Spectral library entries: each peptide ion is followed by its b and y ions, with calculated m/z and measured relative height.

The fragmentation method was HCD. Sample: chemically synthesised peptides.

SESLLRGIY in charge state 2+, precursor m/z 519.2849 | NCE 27
• 182.081 ; intensité 25 y1
• 217.082 ; intensité 48 b2
• 295.165 ; intensité 2 y2
• 304.114 ; intensité 12 b3
• 372.206 ; intensité 2 b7(2+)
• 411.248 ; intensité 2 y7(2+)
• 417.198 ; intensité 2 b4
• 428.748 ; intensité 1 b8(2+)
• 508.288 ; intensité 12 y4
• 621.372 ; intensité 29 y5
• 686.383 ; intensité 6 b6
• 734.456 ; intensité 17 y6
• 743.405 ; intensité 10 b7
• 821.488 ; intensité 100 y7
• 856.489 ; intensité 24 b8
• 950.531 ; intensité 1 y8

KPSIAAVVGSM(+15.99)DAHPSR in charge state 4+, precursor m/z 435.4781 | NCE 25
• 157.097 ; intensité 1 b3(2+)
• 175.119 ; intensité 2 y1
• 226.155 ; intensité 2 b2
• 262.151 ; intensité 1 y2
• 284.154 ; intensité 3 y5(2+)
• 284.676 ; intensité 2 b6(2+)
• 325.143 ; intensité 1 y9(3+)
• 334.211 ; intensité 2 b7(2+)
• 341.667 ; intensité 1 y6(2+)
• 358.166 ; intensité 11 y10(3+)
• 359.204 ; intensité 27 y3
• 415.185 ; intensité 7 y7(2+)
• 426.271 ; intensité 2 b4
• 458.701 ; intensité 15 y8(2+)
• 487.211 ; intensité 100 y9(2+)
• 496.263 ; intensité 9 y4
• 497.308 ; intensité 8 b5
• 505.252 ; intensité 3 y15(3+)
• 536.746 ; intensité 45 y10(2+)
• 567.300 ; intensité 5 y5
• 568.345 ; intensité 54 b6
• 586.280 ; intensité 3 y11(2+)
• 667.414 ; intensité 54 b7
• 682.327 ; intensité 6 y6
• 766.482 ; intensité 1 b8
• 973.416 ; intensité 2 y9

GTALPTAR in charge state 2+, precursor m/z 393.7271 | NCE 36
• 159.076 ; intensité 7 b2
• 175.119 ; intensité 22 y1
• 222.632 ; intensité 15 y4(2+)
• 230.114 ; intensité 4 b3
• 246.156 ; intensité 5 y2
• 347.204 ; intensité 11 y3
• 444.257 ; intensité 100 y4
• 557.341 ; intensité 13 y5
• 628.378 ; intensité 19 y6

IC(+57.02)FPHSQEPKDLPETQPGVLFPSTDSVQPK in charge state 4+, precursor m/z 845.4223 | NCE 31
• 147.113 ; intensité 3 y1
• 244.166 ; intensité 20 y2
• 274.122 ; intensité 17 b2
• 328.155 ; intensité 4 b5(2+)
• 372.224 ; intensité 4 y3
• 421.190 ; intensité 6 b3
• 471.293 ; intensité 3 y4
• 479.746 ; intensité 26 y9(2+)
• 553.280 ; intensité 8 y10(2+)
• 558.325 ; intensité 9 y5
• 593.951 ; intensité 4 b15(3+)
• 636.637 ; intensité 4 b16(3+)
• 655.302 ; intensité 4 b5
• 673.352 ; intensité 5 y6
• 726.851 ; intensité 4 b12(2+)
• 736.393 ; intensité 4 y14(2+)
• 742.334 ; intensité 4 b6
• 774.399 ; intensité 8 y7
• 775.377 ; intensité 3 b13(2+)
• 839.898 ; intensité 6 b14(2+)
• 861.431 ; intensité 16 y8
• 890.422 ; intensité 9 b15(2+)
• 954.451 ; intensité 33 b16(2+)
• 958.484 ; intensité 100 y9
• 999.435 ; intensité 19 b8
• 1031.489 ; intensité 11 b18(2+)
• 1081.023 ; intensité 12 b19(2+)
• 1096.488 ; intensité 3 b9
• 1105.552 ; intensité 25 y10
• 1137.565 ; intensité 7 b20(2+)
• 1211.099 ; intensité 3 b21(2+)
• 1218.636 ; intensité 13 y11
• 1452.694 ; intensité 5 b12
• 1454.695 ; intensité 3 b26(2+)
• 1471.779 ; intensité 5 y14

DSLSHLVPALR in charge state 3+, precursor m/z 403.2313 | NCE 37
• 175.119 ; intensité 41 y1
• 203.066 ; intensité 7 b2
• 228.650 ; intensité 16 y4(2+)
• 288.203 ; intensité 9 y2
• 359.240 ; intensité 23 y3
• 403.182 ; intensité 1 b4
• 403.256 ; intensité 4 y7(2+)
• 456.293 ; intensité 100 y4
• 540.241 ; intensité 10 b5
• 555.361 ; intensité 34 y5
• 653.325 ; intensité 5 b6
• 668.445 ; intensité 36 y6
• 805.504 ; intensité 3 y7
• 892.536 ; intensité 2 y8